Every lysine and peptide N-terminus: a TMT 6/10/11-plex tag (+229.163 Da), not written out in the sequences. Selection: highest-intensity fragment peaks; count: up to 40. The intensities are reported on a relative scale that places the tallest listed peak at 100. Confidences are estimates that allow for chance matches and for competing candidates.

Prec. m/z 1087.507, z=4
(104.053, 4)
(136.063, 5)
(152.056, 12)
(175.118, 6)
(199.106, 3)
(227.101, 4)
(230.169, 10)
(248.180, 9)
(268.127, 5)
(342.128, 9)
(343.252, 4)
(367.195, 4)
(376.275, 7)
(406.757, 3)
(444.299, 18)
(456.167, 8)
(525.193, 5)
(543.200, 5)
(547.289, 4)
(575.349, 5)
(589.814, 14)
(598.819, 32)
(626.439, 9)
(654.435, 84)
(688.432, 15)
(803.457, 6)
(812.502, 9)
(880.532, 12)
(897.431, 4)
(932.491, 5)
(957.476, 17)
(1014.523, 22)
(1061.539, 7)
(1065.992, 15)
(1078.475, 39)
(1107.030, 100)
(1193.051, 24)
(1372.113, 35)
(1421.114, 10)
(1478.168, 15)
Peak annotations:
mz,ion
175.118,y1
575.349,y5
688.432,y6
803.457,y7
932.491,y8
1061.539,y9
343.252,b1
444.299,b2
654.435,b4
880.532,b6
626.439,a4
342.128,int(PED)
456.167,int(PEDN)
543.200,int(PEDNS)
104.053,Imm-M
230.169,tag ion
Peptide call: LTPLPEDNSMNVDQDGDPSDRM(ox)EVQEQEEDISSLIR [0.45]; alternatively LTPLPEDNSM(ox)NVDQDGDPSDRMEVQEQEEDISSLIR [0.40]
Observed mass: 4345.999 Da

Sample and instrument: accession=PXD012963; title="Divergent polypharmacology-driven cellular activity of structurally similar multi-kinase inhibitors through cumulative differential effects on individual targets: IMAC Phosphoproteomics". Organism: Homo sapiens. Sample conditions: strain: NCI-H1155; material: cells; health: lung cancer cell line; dose: 1 µM; time: 3 h; extract: IMAC phosphopeptide enrichment; tmt channels: DMSO vehicle, foretinib, cabozantinib (duplicates each). Proteolytic enzyme: trypsin. Measured on Q Exactive.